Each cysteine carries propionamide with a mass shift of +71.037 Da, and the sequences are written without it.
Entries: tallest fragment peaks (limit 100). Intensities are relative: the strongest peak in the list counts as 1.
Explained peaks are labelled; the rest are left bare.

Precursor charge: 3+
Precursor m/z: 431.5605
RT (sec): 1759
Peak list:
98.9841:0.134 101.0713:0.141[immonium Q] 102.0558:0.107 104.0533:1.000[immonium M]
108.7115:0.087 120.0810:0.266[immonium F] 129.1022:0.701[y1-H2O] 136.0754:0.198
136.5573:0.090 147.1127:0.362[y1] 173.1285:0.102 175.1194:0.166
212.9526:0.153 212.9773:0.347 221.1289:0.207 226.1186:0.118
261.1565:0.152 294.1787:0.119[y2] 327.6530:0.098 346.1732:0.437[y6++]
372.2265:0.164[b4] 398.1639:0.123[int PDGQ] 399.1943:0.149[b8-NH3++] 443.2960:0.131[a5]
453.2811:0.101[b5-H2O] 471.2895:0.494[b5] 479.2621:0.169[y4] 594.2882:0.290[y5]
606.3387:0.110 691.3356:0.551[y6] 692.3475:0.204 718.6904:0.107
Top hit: KATAVMPDGQFK (99%)
Formula: C57H93N15O17S
Precursor mass error: +0.2 ppm
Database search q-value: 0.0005
Peptide ends: one end was not made by the enzyme
Order not shown by the fragments: K1-A4, G9-Q10

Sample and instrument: The sample was prepared from Bos taurus. Conditions of this sample: strain: German Holstein; material: kidney cortex and medulla; medium: total mixed ration, 15% crude protein. Peptides were generated by digestion with trypsin. The instrument used was Q Exactive HF.